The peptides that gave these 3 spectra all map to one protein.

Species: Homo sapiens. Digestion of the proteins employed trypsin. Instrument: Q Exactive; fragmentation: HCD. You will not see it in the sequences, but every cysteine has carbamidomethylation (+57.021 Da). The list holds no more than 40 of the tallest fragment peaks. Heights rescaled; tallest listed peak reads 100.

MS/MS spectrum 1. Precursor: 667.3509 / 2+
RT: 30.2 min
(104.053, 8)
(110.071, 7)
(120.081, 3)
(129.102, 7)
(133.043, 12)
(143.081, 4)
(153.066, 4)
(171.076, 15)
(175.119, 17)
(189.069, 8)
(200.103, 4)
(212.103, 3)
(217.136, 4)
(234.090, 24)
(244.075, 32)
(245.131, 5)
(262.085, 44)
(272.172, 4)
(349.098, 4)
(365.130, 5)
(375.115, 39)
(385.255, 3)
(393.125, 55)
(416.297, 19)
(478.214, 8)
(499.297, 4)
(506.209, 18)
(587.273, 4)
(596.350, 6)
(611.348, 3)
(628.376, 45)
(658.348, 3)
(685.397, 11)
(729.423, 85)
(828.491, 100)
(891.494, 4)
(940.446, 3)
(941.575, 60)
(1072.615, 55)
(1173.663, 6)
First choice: CTMLVTPDLKR (near certain)
Explained peaks:
(104.053, 8) imm M
(110.071, 7) unknown
(120.081, 3) unknown
(129.102, 7) unknown
(133.043, 12) a1
(143.081, 4) unknown
(153.066, 4) unknown
(171.076, 15) unknown
(175.119, 17) y1
(189.069, 8) unknown
(200.103, 4) unknown
(212.103, 3) unknown
(217.136, 4) ML-CO internal
(234.090, 24) a2
(244.075, 32) b2-H2O
(245.131, 5) ML internal
(262.085, 44) b2
(272.172, 4) unknown
(349.098, 4) unknown
(365.130, 5) a3
(375.115, 39) b3-H2O
(385.255, 3) unknown
(393.125, 55) b3
(416.297, 19) y3
(478.214, 8) a4
(499.297, 4) unknown
(506.209, 18) b4
(587.273, 4) unknown
(596.350, 6) unknown
(611.348, 3) y5-NH3
(628.376, 45) y5
(658.348, 3) parent-H2O²⁺
(685.397, 11) unknown
(729.423, 85) y6
(828.491, 100) y7
(891.494, 4) unknown
(940.446, 3) unknown
(941.575, 60) y8
(1072.615, 55) y9
(1173.663, 6) y10

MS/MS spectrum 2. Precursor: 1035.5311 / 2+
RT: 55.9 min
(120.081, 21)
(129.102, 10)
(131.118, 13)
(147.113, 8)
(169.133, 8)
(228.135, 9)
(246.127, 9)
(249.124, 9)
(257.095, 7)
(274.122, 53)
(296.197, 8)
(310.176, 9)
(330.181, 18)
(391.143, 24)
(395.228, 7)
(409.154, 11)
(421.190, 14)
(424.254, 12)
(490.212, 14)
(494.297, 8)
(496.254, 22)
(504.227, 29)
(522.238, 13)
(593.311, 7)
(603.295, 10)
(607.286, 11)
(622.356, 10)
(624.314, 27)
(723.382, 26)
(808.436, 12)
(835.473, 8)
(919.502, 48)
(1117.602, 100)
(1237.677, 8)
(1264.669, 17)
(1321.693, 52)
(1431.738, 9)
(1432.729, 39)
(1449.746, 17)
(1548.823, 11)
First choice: LCFTVQGFPTPVVQWYK (near certain)
Explained peaks:
(120.081, 21) imm F
(129.102, 10) y1-H2O
(131.118, 13) unknown
(147.113, 8) y1
(169.133, 8) unknown
(228.135, 9) VQ internal
(246.127, 9) a2
(249.124, 9) FT internal
(257.095, 7) unknown
(274.122, 53) b2
(296.197, 8) PVV internal
(310.176, 9) y2
(330.181, 18) unknown
(391.143, 24) CFT-H2O internal
(395.228, 7) PTPV internal
(409.154, 11) CFT internal
(421.190, 14) b3
(424.254, 12) PVVQ internal
(490.212, 14) unknown
(494.297, 8) PTPVV internal
(496.254, 22) y3
(504.227, 29) b4-H2O
(522.238, 13) b4
(593.311, 7) unknown
(603.295, 10) b5-H2O
(607.286, 11) y4-NH3
(622.356, 10) PTPVVQ internal
(624.314, 27) y4
(723.382, 26) y5
(808.436, 12) unknown
(835.473, 8) unknown
(919.502, 48) y7
(1117.602, 100) y9
(1237.677, 8) unknown
(1264.669, 17) y10
(1321.693, 52) y11
(1431.738, 9) y12-H2O
(1432.729, 39) y12-NH3
(1449.746, 17) y12
(1548.823, 11) y13

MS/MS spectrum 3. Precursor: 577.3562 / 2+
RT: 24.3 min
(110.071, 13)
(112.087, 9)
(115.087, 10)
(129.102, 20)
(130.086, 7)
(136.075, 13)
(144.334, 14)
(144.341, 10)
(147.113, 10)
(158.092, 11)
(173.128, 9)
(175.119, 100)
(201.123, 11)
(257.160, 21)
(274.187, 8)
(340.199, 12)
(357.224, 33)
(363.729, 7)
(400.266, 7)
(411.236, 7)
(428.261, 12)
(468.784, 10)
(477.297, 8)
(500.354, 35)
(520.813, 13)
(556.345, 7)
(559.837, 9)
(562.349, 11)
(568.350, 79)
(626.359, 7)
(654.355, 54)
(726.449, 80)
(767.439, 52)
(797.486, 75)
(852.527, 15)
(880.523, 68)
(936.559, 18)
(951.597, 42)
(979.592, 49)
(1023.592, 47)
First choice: ISRAPEILVR (near certain)
Explained peaks:
(110.071, 13) unknown
(112.087, 9) imm R-NH3
(115.087, 10) unknown
(129.102, 20) unknown
(130.086, 7) unknown
(136.075, 13) unknown
(144.334, 14) unknown
(144.341, 10) unknown
(147.113, 10) unknown
(158.092, 11) y1-NH3
(173.128, 9) a2
(175.119, 100) y1
(201.123, 11) b2
(257.160, 21) y2-NH3
(274.187, 8) y2
(340.199, 12) b3-NH3
(357.224, 33) b3
(363.729, 7) y6²⁺
(400.266, 7) a4
(411.236, 7) b4-NH3
(428.261, 12) b4
(468.784, 10) y8-NH3²⁺
(477.297, 8) y8²⁺
(500.354, 35) y4
(520.813, 13) y9²⁺
(556.345, 7) unknown
(559.837, 9) unknown
(562.349, 11) unknown
(568.350, 79) parent-H2O²⁺
(626.359, 7) a6
(654.355, 54) b6
(726.449, 80) y6
(767.439, 52) b7
(797.486, 75) y7
(852.527, 15) a8
(880.523, 68) b8
(936.559, 18) y8-NH3
(951.597, 42) a9
(979.592, 49) b9
(1023.592, 47) y9-NH3

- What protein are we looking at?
  Myomesin-2 (MYOM2, P54296).

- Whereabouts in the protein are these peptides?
  ISRAPEILVR (150-159), LCFTVQGFPTPVVQWYK (173-189), CTMLVTPDLKR (299-309).

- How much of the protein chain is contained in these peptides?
  38 of 1465 residues (3%).